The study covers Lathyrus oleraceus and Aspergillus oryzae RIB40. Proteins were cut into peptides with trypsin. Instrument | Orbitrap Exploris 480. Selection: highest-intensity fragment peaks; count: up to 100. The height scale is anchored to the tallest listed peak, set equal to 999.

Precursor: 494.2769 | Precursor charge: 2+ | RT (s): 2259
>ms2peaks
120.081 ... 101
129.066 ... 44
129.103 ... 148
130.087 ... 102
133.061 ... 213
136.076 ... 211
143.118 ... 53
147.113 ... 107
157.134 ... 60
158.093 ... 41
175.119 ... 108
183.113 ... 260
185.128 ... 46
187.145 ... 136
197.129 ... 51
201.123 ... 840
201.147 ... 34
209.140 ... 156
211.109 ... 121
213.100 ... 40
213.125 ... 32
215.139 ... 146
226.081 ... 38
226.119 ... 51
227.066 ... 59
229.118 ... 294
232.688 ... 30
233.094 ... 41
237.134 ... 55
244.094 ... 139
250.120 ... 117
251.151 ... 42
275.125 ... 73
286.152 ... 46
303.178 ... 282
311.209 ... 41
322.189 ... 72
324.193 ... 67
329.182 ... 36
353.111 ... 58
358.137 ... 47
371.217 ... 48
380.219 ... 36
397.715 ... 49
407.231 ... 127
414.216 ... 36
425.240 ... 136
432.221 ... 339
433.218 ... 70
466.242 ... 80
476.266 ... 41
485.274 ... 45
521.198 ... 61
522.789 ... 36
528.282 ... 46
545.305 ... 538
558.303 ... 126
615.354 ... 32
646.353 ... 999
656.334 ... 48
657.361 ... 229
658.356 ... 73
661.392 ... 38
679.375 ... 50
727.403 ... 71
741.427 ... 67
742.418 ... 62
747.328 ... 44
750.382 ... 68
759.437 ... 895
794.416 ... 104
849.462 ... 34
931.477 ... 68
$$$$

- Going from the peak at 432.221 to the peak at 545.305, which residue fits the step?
  Delta = 113.084; match: leucine or isoleucine (L/I) (residue mass 113.084).

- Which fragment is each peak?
  175.12,y1
303.18,y2
432.22,y3
545.31,y4
646.35,y5
759.44,y6
380.22,y6++
229.12,b2
158.09,y1-NH3
286.15,y2-NH3
528.28,y4-NH3
741.43,y6-H2O
371.22,y6-H2O++
211.11,b2-H2O
324.19,b3-H2O
425.24,b4-H2O
201.12,a2
485.27,precursor-H2O++
187.15,int LT-CO
197.13,int LT-H2O
215.14,int LT

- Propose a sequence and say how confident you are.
  EVLTLEQR
Probability correct: 99%

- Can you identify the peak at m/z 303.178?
  At m/z 303.178: y2, corresponding to the last 2 residues (QR), charge 1+.

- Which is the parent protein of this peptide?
  Dipeptidase (AO090023000428, Q2UHJ0, Aspergillus oryzae), residues 8 to 15.

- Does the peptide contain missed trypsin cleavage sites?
  Missed cleavages: none.